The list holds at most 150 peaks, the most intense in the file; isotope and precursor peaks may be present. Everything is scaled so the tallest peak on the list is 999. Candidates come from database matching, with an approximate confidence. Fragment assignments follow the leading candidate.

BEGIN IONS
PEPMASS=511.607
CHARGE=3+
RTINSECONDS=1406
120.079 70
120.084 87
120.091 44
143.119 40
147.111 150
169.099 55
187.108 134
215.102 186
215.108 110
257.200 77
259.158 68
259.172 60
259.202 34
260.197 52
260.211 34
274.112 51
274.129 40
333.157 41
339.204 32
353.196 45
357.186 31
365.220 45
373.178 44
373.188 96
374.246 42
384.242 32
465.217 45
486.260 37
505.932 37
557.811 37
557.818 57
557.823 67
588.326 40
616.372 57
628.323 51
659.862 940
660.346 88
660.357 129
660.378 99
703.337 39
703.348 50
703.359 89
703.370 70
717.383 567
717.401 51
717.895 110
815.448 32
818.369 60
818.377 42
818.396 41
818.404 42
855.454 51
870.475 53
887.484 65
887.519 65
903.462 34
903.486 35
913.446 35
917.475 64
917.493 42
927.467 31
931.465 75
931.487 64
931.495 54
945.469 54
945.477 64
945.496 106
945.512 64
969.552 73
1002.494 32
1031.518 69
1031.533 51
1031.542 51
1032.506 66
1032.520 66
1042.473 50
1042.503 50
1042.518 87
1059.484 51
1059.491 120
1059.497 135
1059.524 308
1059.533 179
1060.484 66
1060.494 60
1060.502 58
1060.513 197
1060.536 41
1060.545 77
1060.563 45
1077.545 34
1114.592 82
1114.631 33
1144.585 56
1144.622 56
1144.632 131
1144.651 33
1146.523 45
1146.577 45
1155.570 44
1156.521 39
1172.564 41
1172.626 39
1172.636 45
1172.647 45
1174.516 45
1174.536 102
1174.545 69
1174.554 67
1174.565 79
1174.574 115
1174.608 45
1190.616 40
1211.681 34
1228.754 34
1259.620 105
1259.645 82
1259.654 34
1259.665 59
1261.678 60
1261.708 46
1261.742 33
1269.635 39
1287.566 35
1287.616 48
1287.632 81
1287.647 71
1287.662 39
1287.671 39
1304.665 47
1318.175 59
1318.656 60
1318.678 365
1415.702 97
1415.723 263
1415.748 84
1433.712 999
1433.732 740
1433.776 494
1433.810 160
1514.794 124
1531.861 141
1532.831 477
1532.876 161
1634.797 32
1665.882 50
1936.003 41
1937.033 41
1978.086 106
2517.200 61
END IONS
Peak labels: [(147.111, "y1"), (260.197, "y2"), (374.246, "y3"), (616.372, "y5"), (887.484, "y7"), (1114.592, "y9"), (557.818, "y9++"), (1261.678, "y10"), (1318.678, "y11"), (659.862, "y11++"), (1433.732, "y12"), (717.383, "y12++"), (215.102, "b2"), (917.475, "b8"), (486.260, "y4-NH3"), (357.186, "y6-H2O++"), (870.475, "y7-NH3"), (969.552, "y8-NH3"), (1415.723, "y12-H2O"), (628.323, "b6-H2O"), (187.108, "a2"), (505.932, "precursor-NH3+++"), (333.157, "internal GFQ"), (120.079, "immonium F"), (660.357, "y11++ iso1"), (717.895, "y12++ iso1")]
Proposed sequence: VDGFQVRDIENLK (firm, 99%)
Modified residues: none
Elemental formula: C67H109N19O22
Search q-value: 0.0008
From protein: Amino acid transporter heavy chain SLC3A2 (SLC3A2, P08195)
Taxon: Homo sapiens
Precursor neutral mass: 1531.799 Da

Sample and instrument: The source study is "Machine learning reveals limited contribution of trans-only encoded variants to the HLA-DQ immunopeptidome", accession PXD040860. Organism of origin: Homo sapiens. The sample: run type: fraction series; strain: IHW09100; material: HLA-homozygous B lymphoblastoid cells; medium: RPMI with 15% fetal bovine serum and sodium pyruvate; extract: HLA-DQ-bound peptides (SPVL3 antibody affinity eluate); fraction: RP-HPLC fraction 21. These are peptides measured without any protease digest. Mass spectrometer used: TripleTOF 5600.